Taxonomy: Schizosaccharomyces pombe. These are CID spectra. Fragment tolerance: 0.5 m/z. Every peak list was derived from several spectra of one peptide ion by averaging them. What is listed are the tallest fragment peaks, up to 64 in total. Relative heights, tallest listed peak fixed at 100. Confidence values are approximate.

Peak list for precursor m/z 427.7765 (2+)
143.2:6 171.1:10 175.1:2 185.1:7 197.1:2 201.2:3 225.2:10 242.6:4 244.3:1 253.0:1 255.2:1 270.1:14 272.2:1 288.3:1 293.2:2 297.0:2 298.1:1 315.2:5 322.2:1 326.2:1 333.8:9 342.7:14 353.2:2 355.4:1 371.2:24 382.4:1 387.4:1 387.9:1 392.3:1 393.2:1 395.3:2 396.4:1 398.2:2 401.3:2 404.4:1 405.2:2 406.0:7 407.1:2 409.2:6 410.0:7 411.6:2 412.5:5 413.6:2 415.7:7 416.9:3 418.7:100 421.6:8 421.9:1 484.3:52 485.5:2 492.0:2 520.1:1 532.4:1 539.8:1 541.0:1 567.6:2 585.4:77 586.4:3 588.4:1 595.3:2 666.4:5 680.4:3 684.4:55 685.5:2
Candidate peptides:
- GLVTPVIR (prob. 99%)
Molecular formula: C39H71N11O10 | Theoretical neutral mass: 853.5385 Da | Backbone bonds with an ion: 4 of 7 | Source protein: Probable dihydrolipoyllysine-residue succinyltransferase component of 2-oxoglutarate dehydrogenase complex, mitochondrial (kgd2, O94681) | Residues whose order the peaks leave open: G1-L2, P5-I7
Peaks accounted for: a2 = 143.2; b2 = 171.1; y4++ = 242.6; b3 = 270.1; y5++ = 293.2; y6-H2O++ = 333.8; y6++ = 342.7; b4 = 371.2; precursor-H2O++ = 418.7; y4 = 484.3; y5 = 585.4; y5 isotope = 586.4; y6-H2O = 666.4; b7 = 680.4; y6 = 684.4; y6 isotope = 685.5